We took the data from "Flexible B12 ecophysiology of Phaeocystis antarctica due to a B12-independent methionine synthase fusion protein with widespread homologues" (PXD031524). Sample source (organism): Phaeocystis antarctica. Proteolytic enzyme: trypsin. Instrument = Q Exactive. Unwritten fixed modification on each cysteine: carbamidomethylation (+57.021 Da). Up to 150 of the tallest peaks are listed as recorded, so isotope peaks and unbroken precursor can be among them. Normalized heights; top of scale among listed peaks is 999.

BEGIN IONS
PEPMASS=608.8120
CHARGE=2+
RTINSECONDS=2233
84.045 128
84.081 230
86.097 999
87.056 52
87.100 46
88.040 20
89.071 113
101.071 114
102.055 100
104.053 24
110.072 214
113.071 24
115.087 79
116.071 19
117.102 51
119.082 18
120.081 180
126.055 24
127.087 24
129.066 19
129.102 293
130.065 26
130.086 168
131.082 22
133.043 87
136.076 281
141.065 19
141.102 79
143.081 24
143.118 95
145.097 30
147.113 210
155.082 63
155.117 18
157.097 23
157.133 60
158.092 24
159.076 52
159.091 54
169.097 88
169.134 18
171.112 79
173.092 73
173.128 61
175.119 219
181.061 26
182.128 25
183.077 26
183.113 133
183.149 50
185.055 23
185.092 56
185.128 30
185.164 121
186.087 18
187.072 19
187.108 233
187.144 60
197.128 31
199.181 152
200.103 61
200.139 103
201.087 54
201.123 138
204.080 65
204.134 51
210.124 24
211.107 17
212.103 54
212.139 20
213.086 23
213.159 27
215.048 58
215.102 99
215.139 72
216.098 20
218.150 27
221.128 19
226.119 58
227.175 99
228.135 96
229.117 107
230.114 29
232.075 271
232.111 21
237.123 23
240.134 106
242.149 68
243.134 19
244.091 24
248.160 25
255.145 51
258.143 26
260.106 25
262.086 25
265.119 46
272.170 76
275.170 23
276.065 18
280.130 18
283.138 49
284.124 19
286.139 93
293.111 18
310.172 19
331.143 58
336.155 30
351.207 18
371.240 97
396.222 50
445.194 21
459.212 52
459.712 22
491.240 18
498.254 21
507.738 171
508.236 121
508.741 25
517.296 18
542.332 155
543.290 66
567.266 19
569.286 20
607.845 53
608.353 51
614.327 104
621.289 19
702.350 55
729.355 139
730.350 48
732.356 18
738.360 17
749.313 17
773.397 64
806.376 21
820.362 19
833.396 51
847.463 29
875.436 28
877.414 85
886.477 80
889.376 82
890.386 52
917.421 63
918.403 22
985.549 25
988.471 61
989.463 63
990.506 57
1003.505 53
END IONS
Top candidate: ACVLACPGLQK (very strong, 99%)
Modified residues: only the fixed ones; Formula: C51H89N15O15S2; Theoretical neutral mass: 1215.6104 Da; Matched intensity: 30%; Bonds covered: 6 of 10; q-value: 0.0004; Protein match: WD repeat domain phosphoinositide-interacting protein 3 (PANT1444_LOCUS6242, A0A7S0HD02); Observed mass: 1215.609 Da; Stretches of unproven order: A1-C2, A5-C6, P7-L9
Peak identities:
- 147.11: y1
- 275.17: y2
- 542.33: y5
- 773.40: y7
- 886.48: y8
- 985.55: y9
- 232.08: b2
- 331.14: b3
- 129.10: y1-H2O
- 130.09: y1-NH3
- 258.14: y2-NH3
- 204.08: a2
- 396.22: int PGLQ
- 84.05: Q-NH3 immonium
- 84.08: K-NH3 immonium
- 86.10: L/I immonium
- 101.07: Q immonium
- 133.04: C(cam) immonium
- 87.10: L/I immonium isotope